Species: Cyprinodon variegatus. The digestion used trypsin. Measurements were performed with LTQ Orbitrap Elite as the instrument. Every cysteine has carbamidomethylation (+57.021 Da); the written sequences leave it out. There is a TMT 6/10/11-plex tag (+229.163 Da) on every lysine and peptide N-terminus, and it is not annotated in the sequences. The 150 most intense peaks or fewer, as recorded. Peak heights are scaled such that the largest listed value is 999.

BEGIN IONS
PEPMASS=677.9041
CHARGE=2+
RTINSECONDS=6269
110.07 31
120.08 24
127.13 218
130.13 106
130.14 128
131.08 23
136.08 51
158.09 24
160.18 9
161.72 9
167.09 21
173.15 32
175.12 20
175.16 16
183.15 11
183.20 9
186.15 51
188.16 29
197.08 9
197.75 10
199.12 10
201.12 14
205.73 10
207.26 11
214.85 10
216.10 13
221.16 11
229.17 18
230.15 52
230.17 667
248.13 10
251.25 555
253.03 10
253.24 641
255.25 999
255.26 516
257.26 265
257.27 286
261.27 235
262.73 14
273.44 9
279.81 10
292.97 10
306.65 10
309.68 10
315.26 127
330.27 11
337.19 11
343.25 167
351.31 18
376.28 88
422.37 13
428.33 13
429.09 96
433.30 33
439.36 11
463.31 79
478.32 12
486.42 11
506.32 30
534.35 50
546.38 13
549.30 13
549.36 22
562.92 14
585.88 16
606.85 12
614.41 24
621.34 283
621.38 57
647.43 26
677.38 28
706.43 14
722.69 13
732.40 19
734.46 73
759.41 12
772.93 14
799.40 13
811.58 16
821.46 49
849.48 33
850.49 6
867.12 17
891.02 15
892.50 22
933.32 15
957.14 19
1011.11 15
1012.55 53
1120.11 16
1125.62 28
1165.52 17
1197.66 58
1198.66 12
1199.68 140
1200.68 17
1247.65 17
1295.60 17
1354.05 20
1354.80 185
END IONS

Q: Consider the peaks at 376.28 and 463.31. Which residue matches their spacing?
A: Measured gap 87.03 versus residue mass 87.03: a match to serine (S).

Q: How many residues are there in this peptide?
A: 8 amino acid residues.

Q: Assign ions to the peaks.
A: 376.28 = y1 +K | 463.31 = y2 +S | 534.35 = y3 +A | 621.38 = y4 +S | 734.46 = y5 +I | 849.48 = y6 +D | 1012.55 = y7 +Y | 343.25 = b1 +L | 506.32 = b2 +Y | 621.34 = b3 +D | 821.46 = b5 +IS | 892.50 = b6 +A | 315.26 = a1 | 478.32 = a2 | 1354.80 = parent | 136.08 = imm Y | 230.17 = cleaved tag | 127.13 = tag reporter | 130.13 = tag reporter | 130.14 = tag reporter | 850.49 = y6 13C

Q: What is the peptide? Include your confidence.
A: LYDISASK (confidence 0.99)

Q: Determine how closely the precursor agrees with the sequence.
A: The error is +2.0 ppm, given a calculated m/z of 677.9028.

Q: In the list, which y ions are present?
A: y1, y2, y3, y4, y5, y6 and y7.